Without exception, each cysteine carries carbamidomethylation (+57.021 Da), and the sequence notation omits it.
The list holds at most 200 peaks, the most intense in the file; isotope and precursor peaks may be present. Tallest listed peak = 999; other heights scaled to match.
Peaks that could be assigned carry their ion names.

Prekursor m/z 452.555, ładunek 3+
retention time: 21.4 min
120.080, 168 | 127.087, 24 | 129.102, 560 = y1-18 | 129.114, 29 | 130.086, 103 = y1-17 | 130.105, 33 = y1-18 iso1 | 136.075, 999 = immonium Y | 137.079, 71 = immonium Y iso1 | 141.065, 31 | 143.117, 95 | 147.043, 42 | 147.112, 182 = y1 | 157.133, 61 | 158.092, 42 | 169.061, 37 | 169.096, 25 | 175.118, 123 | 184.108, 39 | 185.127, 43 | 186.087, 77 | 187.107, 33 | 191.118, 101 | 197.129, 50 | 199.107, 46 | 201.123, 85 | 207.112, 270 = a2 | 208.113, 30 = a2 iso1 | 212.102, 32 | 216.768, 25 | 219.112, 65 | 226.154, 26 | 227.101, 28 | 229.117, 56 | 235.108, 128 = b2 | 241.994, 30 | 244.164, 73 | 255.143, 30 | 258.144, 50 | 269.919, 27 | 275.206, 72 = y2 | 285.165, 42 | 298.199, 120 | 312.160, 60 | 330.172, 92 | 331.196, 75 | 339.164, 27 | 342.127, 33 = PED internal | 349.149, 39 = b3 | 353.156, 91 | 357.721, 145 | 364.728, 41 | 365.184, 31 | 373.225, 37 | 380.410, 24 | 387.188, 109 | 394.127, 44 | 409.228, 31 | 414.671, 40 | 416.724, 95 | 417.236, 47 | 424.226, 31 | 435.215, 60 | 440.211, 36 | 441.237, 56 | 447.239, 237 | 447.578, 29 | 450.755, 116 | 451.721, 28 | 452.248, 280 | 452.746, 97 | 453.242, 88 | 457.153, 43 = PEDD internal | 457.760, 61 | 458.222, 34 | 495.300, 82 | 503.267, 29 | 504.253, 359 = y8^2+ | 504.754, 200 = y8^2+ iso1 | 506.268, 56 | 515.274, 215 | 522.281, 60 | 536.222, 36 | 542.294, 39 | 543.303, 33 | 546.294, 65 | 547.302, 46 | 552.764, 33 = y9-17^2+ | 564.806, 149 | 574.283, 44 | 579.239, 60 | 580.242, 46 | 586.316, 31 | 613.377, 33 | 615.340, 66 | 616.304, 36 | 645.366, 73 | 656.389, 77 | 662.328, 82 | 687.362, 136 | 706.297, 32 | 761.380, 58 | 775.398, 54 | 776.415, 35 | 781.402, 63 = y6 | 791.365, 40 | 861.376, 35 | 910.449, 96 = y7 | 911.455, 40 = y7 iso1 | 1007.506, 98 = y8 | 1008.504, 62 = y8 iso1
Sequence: YANPEDDYLKK - confident, 98%
Modified residues: none | Monoisotopic mass: 1354.6405 Da | Explained intensity: 38% | Backbone bonds with an ion: 6 of 10 | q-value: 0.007 | From protein: ArgoN domain-containing protein (CELE_Y66D12A.19, Q95PZ6) | Protein positions: 24-34 | Neutral mass: 1354.643 Da | Order not fixed by the main ion series: Y1-A2, D6-L9

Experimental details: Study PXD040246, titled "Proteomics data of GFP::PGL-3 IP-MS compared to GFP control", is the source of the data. Derived from Caenorhabditis elegans. Sample details: material: embryos; treatment: heat stress (26 °C); extract: GFP-Trap immunoprecipitation. Digest: trypsin. How were the spectra acquired? On Orbitrap Exploris 480, using HCD.